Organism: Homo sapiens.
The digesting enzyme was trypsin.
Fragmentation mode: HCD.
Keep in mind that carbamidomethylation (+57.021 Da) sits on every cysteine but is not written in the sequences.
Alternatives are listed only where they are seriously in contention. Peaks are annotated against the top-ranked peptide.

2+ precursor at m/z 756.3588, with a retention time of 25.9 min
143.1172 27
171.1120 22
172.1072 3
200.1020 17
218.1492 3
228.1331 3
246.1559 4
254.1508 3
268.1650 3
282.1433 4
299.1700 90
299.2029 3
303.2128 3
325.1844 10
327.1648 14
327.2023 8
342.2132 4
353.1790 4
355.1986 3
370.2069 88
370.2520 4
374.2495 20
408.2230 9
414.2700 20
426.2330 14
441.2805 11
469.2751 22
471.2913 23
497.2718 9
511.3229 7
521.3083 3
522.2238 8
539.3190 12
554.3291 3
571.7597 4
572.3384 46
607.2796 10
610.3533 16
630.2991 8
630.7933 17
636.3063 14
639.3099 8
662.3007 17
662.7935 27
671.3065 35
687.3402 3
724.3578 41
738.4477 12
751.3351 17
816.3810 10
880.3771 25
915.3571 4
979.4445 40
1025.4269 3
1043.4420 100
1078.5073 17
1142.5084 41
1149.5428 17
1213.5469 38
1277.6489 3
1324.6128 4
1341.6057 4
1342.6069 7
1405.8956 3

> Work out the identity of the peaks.
y2+ 303.21, y3+ 374.25, y5+ 636.31, y6+ 751.34, y7+ 880.38, y8+ 1043.44, y8++ 522.22, y9+ 1142.51, y9++ 571.76, y10+ 1213.55, y10++ 607.28, y11+ 1341.61, y11++ 671.31, b2+ 171.11, b3+ 299.17, b4+ 370.21, b5+ 469.28, y6-CH4SO+ 687.34, y7-CH4SO+ 816.38, y8-CH4SO+ 979.44, y8-H2O+ 1025.43, y9-CH4SO+ 1078.51, y10-CH4SO+ 1149.54, y11-CH4SO++ 639.31, y11-H2O++ 662.30, y11-NH3++ 662.79, b3-NH3+ 282.14, b4-NH3+ 353.18, a2+ 143.12, a4+ 342.21, a5+ 441.28, parent-CH4SO++ 724.36, QA-CO internal 172.11, QA internal 200.10, VQ internal 228.13

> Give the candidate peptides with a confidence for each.
AVQAVYEDM[Oxidation]DARK
Assignment confidence: 99%

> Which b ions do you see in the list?
b2, b3, b4 and b5.

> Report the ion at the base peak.
The ion observed at m/z 1043.4420 is y8+. It represents the last 8 residues (YEDMDARK), charge 1+.